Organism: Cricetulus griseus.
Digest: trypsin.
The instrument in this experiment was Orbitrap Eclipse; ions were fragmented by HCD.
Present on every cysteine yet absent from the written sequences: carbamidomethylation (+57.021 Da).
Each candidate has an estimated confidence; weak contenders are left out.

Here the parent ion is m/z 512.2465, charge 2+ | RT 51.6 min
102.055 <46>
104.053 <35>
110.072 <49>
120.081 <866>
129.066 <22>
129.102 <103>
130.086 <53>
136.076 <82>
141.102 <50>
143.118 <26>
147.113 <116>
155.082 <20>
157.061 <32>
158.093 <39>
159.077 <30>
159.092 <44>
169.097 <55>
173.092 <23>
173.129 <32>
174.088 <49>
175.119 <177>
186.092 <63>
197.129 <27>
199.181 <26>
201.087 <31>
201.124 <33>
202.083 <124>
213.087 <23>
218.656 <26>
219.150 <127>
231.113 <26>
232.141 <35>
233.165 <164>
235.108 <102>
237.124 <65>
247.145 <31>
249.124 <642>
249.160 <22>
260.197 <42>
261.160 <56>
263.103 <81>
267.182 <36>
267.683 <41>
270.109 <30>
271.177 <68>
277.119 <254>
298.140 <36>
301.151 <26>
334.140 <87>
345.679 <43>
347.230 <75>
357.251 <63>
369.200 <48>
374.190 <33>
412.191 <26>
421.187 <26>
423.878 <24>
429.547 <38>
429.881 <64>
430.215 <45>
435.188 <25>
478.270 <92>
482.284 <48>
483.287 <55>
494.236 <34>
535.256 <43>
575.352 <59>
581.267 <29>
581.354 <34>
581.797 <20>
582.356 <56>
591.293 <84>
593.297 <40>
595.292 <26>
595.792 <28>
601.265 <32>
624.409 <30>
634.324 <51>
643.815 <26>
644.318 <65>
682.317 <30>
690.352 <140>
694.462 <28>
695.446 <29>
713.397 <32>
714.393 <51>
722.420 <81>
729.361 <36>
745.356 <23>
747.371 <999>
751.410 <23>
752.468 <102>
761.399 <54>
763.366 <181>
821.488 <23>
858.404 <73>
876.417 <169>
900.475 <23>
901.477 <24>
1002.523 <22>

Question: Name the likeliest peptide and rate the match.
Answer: FEGPDMSLK
Assignment confidence: 99%

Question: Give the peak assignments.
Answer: 102.055: immonium E, 104.053: immonium M, 120.081: immonium F, 129.102: y1-H2O, 130.086: y1-NH3, 147.113: y1, 155.082: internal GP, 173.129: internal SL-CO, 201.124: internal SL, 213.087: internal PD, 249.124: a2, 260.197: y2, 270.109: internal GPD, 277.119: b2, 334.140: b3, 345.679: y6 2+, 347.230: y3, 374.190: y7 2+, 478.270: y4, 593.297: y5, 690.352: y6, 729.361: y7-H2O, 747.371: y7, 858.404: y8-H2O, 876.417: y8
Likely co-fragmented peptide: SNVFTVVTR/2 at m/z 511.79, with 175.119: y1, 202.083: b2, 301.151: b3, 575.352: y5, 722.420: y6, 821.488: y7